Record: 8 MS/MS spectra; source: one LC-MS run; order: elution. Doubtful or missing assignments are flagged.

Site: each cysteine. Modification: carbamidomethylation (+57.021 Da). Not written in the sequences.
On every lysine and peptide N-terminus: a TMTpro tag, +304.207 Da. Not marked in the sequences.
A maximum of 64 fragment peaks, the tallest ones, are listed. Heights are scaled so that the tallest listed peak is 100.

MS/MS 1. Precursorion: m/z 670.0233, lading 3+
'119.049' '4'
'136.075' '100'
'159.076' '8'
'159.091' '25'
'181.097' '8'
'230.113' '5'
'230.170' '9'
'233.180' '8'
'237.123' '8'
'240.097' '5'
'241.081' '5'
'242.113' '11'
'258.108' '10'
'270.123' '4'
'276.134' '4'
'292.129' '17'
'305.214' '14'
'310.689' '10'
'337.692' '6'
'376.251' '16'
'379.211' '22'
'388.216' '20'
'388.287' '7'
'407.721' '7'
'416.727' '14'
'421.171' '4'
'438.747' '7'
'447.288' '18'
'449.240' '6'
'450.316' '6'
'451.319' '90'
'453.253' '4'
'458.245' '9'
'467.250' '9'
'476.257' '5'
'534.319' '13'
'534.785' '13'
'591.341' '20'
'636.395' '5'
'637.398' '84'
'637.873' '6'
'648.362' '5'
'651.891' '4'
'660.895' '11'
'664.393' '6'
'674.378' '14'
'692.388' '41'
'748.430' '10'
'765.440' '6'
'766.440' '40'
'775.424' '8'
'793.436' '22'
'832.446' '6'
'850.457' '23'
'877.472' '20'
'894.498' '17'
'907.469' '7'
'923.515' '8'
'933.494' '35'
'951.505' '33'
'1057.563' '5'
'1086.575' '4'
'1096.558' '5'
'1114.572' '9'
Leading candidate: AASGTTGTYQEWK [almost certain, 99%]
Elemental formula: C77[13C]14H140N18[15N]4O28
Bond coverage: 12 of 12
Source protein: Apolipoprotein B-100 (APOB, P04114)
Peak annotations: 136.075 (Y immonium), 159.076 (internal AS), 159.091 (W immonium), 230.113 (internal QE-CO), 240.097 (internal QE-H2O), 258.108 (internal QE), 292.129 (internal YQ), 305.214 (intact tag), 310.689 (y2-NH3²⁺), 376.251 (b1), 421.171 (internal YQE), 438.747 (y4-H2O²⁺), 447.288 (b2), 451.319 (y1), 534.319 (b3), 591.341 (b4), 637.398 (y2), 664.393 (a5), 674.378 (b5-H2O), 692.388 (b5), 748.430 (y3-H2O), 765.440 (a6), 766.440 (y3), 775.424 (b6-H2O), 793.436 (b6), 832.446 (b7-H2O), 850.457 (b7), 877.472 (y4-NH3), 894.498 (y4), 923.515 (a8), 933.494 (b8-H2O), 951.505 (b8), 1057.563 (y5), 1086.575 (a9), 1096.558 (b9-H2O), 1114.572 (b9)

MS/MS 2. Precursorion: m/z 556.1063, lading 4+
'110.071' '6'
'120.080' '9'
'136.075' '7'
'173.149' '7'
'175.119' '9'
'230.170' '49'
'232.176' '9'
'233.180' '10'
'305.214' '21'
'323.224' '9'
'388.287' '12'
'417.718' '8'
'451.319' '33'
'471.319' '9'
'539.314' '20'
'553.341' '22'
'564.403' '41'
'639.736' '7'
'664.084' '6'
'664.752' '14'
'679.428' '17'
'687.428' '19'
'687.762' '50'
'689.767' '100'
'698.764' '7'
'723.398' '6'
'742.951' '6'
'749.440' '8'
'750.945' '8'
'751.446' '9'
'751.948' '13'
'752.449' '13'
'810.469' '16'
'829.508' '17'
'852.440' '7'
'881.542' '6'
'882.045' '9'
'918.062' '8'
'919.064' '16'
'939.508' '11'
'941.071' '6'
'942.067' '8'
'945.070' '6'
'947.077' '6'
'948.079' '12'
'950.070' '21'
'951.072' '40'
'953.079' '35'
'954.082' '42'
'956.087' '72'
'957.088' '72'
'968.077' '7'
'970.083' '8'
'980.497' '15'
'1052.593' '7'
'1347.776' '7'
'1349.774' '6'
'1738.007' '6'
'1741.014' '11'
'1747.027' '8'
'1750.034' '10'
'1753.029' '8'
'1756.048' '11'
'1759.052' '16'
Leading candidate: KKLEMDLK [almost certain, 98%]
Elemental formula: C76[13C]28H181N15[15N]8O25S
Bond coverage: 7 of 7
Source protein: Myosin-9 (MYH9, P35579)
Peak annotations: 305.214 (intact tag), 451.319 (y1), 471.319 (b4³⁺), 553.341 (b6³⁺), 564.403 (y2), 679.428 (y3), 742.951 (y7²⁺), 810.469 (y4), 829.508 (b6²⁺), 939.508 (y5), 1052.593 (y6)

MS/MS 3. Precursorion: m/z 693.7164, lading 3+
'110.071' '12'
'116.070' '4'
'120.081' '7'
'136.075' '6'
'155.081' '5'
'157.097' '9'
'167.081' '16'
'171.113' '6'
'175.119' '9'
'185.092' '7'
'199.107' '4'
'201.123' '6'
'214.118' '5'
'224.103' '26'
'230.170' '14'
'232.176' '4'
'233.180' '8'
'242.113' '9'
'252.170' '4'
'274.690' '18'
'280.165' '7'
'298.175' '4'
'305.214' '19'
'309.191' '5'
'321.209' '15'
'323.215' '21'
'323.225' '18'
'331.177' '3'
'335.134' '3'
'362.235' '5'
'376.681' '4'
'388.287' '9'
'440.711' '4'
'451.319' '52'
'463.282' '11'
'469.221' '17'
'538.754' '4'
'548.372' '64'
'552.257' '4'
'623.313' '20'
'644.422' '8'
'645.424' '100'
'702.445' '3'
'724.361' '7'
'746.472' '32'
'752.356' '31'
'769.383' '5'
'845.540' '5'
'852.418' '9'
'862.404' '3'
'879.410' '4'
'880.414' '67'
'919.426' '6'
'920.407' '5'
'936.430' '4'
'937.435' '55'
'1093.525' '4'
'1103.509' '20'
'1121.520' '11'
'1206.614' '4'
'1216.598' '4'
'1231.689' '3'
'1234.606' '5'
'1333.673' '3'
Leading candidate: GTCEQGPSIVTPPK [almost certain, 99%]
Elemental formula: C78[13C]14H153N19[15N]4O28S
Bond coverage: 12 of 13
Source protein: Insulin-like growth factor-binding protein 7 (IGFBP7, Q16270)
Peak annotations: 155.081 (internal GP), 157.097 (internal PS-CO), 167.081 (internal PS-H2O), 171.113 (internal TP-CO), 185.092 (internal PS), 199.107 (internal TP), 201.123 (internal SI), 224.103 (internal GPS-H2O), 242.113 (internal GPS), 274.690 (y2²⁺), 280.165 (internal PSI-H2O), 298.175 (internal PSI), 305.214 (intact tag), 323.215 (y3²⁺), 362.235 (b1), 451.319 (y1), 463.282 (b2), 548.372 (y2), 623.313 (b3), 645.424 (y3), 724.361 (a4), 746.472 (y4), 752.356 (b4), 845.540 (y5), 852.418 (a5), 862.404 (b5-H2O), 880.414 (b5), 919.426 (b6-H2O), 920.407 (b6-NH3), 937.435 (b6), 1093.525 (a8), 1103.509 (b8-H2O), 1121.520 (b8), 1206.614 (a9), 1216.598 (b9-H2O), 1234.606 (b9), 1333.673 (b10)

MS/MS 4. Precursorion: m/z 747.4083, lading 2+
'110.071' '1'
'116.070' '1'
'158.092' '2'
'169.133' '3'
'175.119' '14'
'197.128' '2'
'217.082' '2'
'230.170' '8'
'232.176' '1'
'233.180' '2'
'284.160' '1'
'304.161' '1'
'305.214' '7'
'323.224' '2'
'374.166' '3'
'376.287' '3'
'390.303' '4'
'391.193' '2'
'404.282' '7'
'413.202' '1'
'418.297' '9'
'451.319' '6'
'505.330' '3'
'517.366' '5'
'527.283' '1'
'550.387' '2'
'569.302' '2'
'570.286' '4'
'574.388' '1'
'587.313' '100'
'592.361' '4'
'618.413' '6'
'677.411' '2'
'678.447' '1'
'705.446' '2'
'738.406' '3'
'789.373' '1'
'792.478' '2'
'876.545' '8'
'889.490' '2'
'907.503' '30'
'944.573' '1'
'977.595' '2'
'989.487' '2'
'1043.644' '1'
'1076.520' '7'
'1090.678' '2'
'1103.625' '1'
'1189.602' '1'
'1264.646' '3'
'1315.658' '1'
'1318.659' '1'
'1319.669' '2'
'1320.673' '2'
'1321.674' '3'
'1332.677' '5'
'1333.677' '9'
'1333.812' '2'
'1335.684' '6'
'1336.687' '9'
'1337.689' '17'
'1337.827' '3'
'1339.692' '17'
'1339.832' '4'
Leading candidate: LSSLSDPVSER [almost certain, 99%]
Elemental formula: C57[13C]7H109N15[15N]2O23
Bond coverage: 9 of 10
Source protein: Sorbin and SH3 domain-containing protein 1 (SORBS1, Q9BX66)
Peak annotations: 158.092 (y1-NH3), 169.133 (internal PV-CO), 175.119 (y1), 197.128 (internal PV), 217.082 (internal SE), 284.160 (internal PVS), 304.161 (y2), 305.214 (intact tag), 374.166 (y3-NH3), 390.303 (a1), 391.193 (y3), 413.202 (internal LSDP), 418.297 (b1), 505.330 (b2), 569.302 (y5-H2O), 570.286 (y5-NH3), 587.313 (y5), 592.361 (b3), 705.446 (b4), 738.406 (prec-H2O²⁺), 789.373 (y7), 792.478 (b5), 889.490 (b6-H2O), 907.503 (b6), 989.487 (y9), 1076.520 (y10), 1103.625 (b8)

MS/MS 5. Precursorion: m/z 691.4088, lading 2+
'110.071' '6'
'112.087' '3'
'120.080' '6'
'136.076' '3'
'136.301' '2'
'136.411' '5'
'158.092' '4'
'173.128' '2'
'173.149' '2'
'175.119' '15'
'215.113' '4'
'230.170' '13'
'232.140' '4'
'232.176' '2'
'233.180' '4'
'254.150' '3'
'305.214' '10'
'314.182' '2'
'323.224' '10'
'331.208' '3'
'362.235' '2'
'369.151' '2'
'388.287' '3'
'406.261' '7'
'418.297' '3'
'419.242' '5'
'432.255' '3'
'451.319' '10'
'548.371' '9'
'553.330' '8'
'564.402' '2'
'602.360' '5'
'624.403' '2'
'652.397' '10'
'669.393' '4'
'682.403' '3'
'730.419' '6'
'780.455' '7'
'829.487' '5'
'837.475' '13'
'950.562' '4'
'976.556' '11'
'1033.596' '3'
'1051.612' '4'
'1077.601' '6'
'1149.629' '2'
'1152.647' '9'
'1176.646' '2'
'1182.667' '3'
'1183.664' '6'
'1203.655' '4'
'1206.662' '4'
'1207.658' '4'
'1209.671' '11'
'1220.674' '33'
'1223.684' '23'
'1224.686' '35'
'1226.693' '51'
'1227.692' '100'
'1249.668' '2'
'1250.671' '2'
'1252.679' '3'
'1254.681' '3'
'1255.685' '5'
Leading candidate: TFVQGLTVGR [almost certain, 99%]
Elemental formula: C56[13C]7H105N15[15N]2O17
Bond coverage: 9 of 9
Source protein: Glypican-6 (GPC6, Q9Y625)
Peak annotations: 112.087 (R-NH3 immonium), 120.080 (F immonium), 158.092 (y1-NH3), 175.119 (y1), 215.113 (y2-NH3), 232.140 (y2), 305.214 (intact tag), 314.182 (y3-NH3), 331.208 (y3), 406.261 (b1), 432.255 (y4), 553.330 (b2), 602.360 (y6), 624.403 (a3), 652.397 (b3), 682.403 (prec-H2O²⁺), 730.419 (y7), 780.455 (b4), 829.487 (y8), 837.475 (b5), 950.562 (b6), 976.556 (y9), 1033.596 (b7-H2O), 1051.612 (b7)

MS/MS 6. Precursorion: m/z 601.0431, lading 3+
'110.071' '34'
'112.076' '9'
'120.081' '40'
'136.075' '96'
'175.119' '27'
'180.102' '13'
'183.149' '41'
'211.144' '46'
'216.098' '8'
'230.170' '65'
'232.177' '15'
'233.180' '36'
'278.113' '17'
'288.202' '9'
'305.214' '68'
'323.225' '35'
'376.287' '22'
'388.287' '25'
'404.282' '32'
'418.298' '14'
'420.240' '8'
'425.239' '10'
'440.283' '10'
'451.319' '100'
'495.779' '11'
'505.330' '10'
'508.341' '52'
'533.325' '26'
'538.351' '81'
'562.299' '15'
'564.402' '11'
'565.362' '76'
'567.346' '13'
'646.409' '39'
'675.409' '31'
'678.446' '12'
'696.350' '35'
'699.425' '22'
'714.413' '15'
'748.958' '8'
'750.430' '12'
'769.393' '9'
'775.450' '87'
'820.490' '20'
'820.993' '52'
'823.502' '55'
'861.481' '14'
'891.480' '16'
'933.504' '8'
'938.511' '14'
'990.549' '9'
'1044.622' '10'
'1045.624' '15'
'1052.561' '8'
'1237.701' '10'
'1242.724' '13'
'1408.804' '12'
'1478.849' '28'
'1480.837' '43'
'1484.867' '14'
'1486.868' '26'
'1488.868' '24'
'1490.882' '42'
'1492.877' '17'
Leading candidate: VYFFKGK [almost certain, 99%]
Elemental formula: C70[13C]21H140N12[15N]6O18
Bond coverage: 6 of 6
Peak annotations: 120.081 (F immonium), 136.075 (Y immonium), 305.214 (intact tag), 376.287 (a1), 404.282 (b1), 451.319 (y1), 508.341 (y2), 567.346 (b2), 699.425 (y6²⁺), 714.413 (b3), 861.481 (b4)

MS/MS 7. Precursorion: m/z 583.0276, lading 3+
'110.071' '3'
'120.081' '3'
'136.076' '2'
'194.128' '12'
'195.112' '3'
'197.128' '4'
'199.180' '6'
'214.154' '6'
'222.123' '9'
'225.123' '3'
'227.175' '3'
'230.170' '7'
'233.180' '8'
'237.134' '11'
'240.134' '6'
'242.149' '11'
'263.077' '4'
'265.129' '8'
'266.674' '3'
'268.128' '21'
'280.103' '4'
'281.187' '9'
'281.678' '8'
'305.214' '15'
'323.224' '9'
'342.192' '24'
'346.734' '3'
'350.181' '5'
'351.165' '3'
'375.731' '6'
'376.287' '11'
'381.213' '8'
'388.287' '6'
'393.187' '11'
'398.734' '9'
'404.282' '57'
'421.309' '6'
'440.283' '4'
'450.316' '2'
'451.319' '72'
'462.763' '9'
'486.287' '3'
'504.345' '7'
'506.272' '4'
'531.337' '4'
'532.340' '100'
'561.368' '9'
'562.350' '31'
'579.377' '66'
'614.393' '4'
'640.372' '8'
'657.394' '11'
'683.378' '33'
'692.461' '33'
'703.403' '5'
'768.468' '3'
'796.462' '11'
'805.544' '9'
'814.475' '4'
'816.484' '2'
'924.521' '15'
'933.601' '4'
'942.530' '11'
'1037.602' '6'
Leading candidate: LPQNGQLLQK [more likely than not, 75%]
Peak annotations: 281.678 (y2-NH3²⁺), 305.214 (intact tag), 346.734 (y3²⁺), 451.319 (y1), 561.368 (y2-H2O), 562.350 (y2-NH3), 579.377 (y2), 692.461 (y3), 796.462 (b5-H2O), 805.544 (y4), 814.475 (b5), 924.521 (b6-H2O), 933.601 (y5), 942.530 (b6), 1037.602 (b7-H2O)

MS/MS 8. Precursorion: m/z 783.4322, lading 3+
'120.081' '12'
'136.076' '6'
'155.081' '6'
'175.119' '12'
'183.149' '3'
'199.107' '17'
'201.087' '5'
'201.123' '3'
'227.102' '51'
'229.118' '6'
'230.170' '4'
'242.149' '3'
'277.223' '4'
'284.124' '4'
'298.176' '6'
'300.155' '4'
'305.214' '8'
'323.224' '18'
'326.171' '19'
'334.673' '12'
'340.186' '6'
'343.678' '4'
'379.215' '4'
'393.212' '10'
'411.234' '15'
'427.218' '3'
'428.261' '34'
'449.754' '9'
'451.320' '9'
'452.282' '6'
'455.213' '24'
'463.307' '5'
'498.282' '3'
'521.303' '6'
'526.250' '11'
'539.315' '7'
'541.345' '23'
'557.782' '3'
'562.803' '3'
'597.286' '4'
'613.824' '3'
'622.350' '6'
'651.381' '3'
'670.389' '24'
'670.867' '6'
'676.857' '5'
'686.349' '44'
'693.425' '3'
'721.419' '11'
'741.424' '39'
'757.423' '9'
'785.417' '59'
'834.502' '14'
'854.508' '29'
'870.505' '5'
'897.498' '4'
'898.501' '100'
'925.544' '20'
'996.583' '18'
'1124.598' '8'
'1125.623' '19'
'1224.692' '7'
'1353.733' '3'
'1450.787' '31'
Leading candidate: FSM(+15.99)VLPEVEAALAEIPGVR [almost certain, 99%]
Elemental formula: C100[13C]7H175N23[15N]2O31S
Bond coverage: 16 of 18
Source protein: Isochorismatase domain-containing protein 1 (ISOC1, Q96CN7)
Peak annotations: 120.081 (F immonium), 155.081 (internal PG), 175.119 (y1), 199.107 (internal PE-CO), 201.087 (internal EA), 201.123 (internal EV-CO), 227.102 (internal PE), 229.118 (internal EV), 300.155 (internal VEA), 305.214 (intact tag), 326.171 (internal PEV), 340.186 (internal LPE), 411.234 (y4-NH3), 428.261 (y4), 452.282 (b1), 455.213 (internal PEVE), 521.303 (b2-H2O), 526.250 (internal PEVEA), 539.315 (b2), 541.345 (y5), 597.286 (internal PEVEAA), 622.350 (b3-CH4SO), 670.389 (y6), 686.349 (b3), 721.419 (b4-CH4SO), 741.424 (y7), 757.423 (a4), 785.417 (b4), 834.502 (b5-CH4SO), 854.508 (y8), 870.505 (a5), 898.501 (b5), 925.544 (y9), 996.583 (y10), 1124.598 (b7), 1125.623 (y11), 1224.692 (y12), 1353.733 (y13), 1450.787 (y14)

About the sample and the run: The sample comes from Homo sapiens. Enzymatic digestion was performed using trypsin. The measurements used Orbitrap Exploris 480 as the mass spectrometer and HCD for fragmentation.